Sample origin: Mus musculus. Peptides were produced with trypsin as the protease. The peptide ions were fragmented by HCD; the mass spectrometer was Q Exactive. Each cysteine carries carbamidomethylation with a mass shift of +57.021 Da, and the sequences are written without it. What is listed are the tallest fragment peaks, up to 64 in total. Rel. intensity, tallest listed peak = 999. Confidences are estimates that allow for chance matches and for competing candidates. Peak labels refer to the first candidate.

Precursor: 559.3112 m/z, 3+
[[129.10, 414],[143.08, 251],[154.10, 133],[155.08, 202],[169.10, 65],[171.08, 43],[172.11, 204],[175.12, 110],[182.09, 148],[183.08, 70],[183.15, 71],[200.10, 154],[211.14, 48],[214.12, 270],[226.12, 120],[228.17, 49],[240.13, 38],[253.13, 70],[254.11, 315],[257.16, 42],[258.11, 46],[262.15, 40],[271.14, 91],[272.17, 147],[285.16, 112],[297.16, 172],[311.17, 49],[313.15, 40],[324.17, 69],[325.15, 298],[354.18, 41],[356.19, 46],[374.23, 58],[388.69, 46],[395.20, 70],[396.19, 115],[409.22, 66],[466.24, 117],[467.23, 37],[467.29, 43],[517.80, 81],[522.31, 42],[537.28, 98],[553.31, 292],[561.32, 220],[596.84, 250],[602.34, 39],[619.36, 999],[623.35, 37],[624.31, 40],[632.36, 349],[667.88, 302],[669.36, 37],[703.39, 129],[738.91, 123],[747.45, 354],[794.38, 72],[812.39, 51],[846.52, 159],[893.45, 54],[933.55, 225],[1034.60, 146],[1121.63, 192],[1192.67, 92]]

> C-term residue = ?
R (arginine).

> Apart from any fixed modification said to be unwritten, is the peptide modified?
No, none to report.

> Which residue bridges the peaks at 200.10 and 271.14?
Gap 71.04: alanine (A), residue mass 71.04.

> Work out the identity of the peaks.
175.12 [y1 +R], 262.15 [y2 +S], 409.22 [y3 +F], 522.31 [y4 +I], 619.36 [y5 +P], 747.45 [y6 +K], 374.23 [y6++], 846.52 [y7 +V], 933.55 [y8 +S], 1034.60 [y9 +T], 517.80 [y9++], 1121.63 [y10 +S], 561.32 [y10++], 1192.67 [y11 +A], 596.84 [y11++], 632.36 [y12++ +A], 667.88 [y13++ +A], 703.39 [y14++ +A], 738.91 [y15++ +A], 200.10 [b2 +QA], 271.14 [b3 +A], 602.34 [y5-NH3], 623.35 [y12-H2O++], 182.09 [b2-H2O], 183.08 [b2-NH3], 253.13 [b3-H2O], 254.11 [b3-NH3], 324.17 [b4-H2O], 325.15 [b4-NH3], 395.20 [b5-H2O], 396.19 [b5-NH3], 466.24 [b6-H2O], 467.23 [b6-NH3], 537.28 [b7-H2O], 624.31 [b8-H2O], 812.39 [b10-H2O], 172.11 [a2], 553.31 [prec-H2O+++], 143.08 [int. AA], 183.15 [int. PI-CO], 211.14 [int. PI], 214.12 [int. AAA], 228.17 [int. VK], 285.16 [int. AAAA]

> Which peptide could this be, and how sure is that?
QAAAAAASTSVKPIFSR [0.99]